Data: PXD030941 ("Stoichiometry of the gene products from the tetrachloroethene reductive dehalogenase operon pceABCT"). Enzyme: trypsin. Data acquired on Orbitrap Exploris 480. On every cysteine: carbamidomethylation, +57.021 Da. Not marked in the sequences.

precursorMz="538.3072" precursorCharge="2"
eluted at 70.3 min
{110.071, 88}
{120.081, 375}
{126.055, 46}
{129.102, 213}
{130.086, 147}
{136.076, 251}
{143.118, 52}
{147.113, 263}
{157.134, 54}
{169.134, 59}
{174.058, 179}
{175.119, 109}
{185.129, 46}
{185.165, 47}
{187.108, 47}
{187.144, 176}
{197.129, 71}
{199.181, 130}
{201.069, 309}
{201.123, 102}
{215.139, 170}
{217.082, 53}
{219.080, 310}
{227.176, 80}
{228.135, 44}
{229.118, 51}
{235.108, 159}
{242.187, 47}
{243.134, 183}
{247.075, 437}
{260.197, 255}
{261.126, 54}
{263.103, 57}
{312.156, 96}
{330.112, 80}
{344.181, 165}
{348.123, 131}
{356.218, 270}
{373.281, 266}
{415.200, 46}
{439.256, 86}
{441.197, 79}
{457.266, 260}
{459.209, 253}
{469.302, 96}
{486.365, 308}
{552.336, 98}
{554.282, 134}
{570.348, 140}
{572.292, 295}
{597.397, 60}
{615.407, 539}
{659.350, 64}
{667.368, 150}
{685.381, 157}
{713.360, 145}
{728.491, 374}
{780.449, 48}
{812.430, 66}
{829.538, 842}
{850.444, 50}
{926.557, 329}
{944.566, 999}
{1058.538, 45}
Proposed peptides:
- MDTLELLLK [secure, 99%]
Chemical formula: C48H86N10O15S
Precursor error: +0.3 ppm
Order not shown by the fragments: none
Peak labels: {"147.113": "y1", "260.197": "y2", "373.281": "y3", "486.365": "y4", "615.407": "y5", "728.491": "y6", "829.538": "y7", "944.566": "y8", "247.075": "b2", "348.123": "b3", "129.102": "y1-H2O", "130.086": "y1-NH3", "242.187": "y2-H2O", "597.397": "y5-H2O", "926.557": "y8-H2O", "330.112": "b3-H2O", "219.080": "a2", "187.144": "internal-TL-CO", "197.129": "internal-TL-H2O", "199.181": "internal-LL-CO", "215.139": "internal-TL", "217.082": "internal-DT", "227.176": "internal-LL", "243.134": "internal-LE", "344.181": "internal-TLE", "356.218": "internal-LEL", "457.266": "internal-TLEL", "459.209": "internal-DTLE", "469.302": "internal-LELL"}